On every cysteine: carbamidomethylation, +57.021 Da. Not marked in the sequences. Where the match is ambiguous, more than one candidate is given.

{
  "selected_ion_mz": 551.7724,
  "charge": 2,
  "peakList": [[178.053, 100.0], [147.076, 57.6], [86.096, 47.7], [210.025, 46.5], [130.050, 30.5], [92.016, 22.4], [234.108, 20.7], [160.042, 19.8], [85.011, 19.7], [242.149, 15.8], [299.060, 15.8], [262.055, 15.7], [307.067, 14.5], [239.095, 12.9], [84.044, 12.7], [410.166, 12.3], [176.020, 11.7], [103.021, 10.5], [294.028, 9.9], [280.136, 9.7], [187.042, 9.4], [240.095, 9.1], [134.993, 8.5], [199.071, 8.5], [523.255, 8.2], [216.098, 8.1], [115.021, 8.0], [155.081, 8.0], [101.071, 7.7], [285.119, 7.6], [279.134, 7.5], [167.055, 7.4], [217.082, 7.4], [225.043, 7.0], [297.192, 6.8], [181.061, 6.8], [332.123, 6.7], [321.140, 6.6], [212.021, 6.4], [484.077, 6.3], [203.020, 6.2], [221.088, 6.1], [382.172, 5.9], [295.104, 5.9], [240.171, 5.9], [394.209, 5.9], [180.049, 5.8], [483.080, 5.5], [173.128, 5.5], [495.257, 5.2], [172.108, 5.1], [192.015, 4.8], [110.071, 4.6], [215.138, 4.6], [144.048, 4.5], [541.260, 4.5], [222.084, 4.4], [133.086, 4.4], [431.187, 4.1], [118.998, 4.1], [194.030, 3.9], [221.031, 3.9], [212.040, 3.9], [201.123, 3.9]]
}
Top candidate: ESGPGILQSSQ [0.99]
Calculated mass: 1101.5302 Da
Precursor mass error: +0.0 ppm
Intensity explained: 30%
Bonds covered: 5 of 10
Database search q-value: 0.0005
Protein: Immunoglobulin heavy variable V8-12 (Ighv8-12, A0A0G2JDE1)
Species: Mus musculus
Precursor neutral mass: 1101.530 Da
Order taken from the database: E1-S2, G3-I6, L7-Q8
Identified fragments:
mz,ion
147.076,y1
234.108,y2
321.140,y3
217.082,b2
541.260,b6
130.050,y1-NH3
216.098,y2-H2O
431.187,y4-H2O
199.071,b2-H2O
410.166,b5-H2O
523.255,b6-H2O
84.044,imm E-H2O
86.096,imm L/I
101.071,imm Q

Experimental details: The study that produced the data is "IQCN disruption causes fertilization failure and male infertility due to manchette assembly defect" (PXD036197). In terms of species, the sample is from Mus musculus. Recorded for this sample: strain: C57BL/6J; material: testis; time: 8 weeks of age; extract: calmodulin immunoprecipitation eluate. enzyme=trypsin. Instrument of acquisition: Q Exactive HF. Processing: isotope clusters collapsed and converted to charge 1; other peaks left as measured.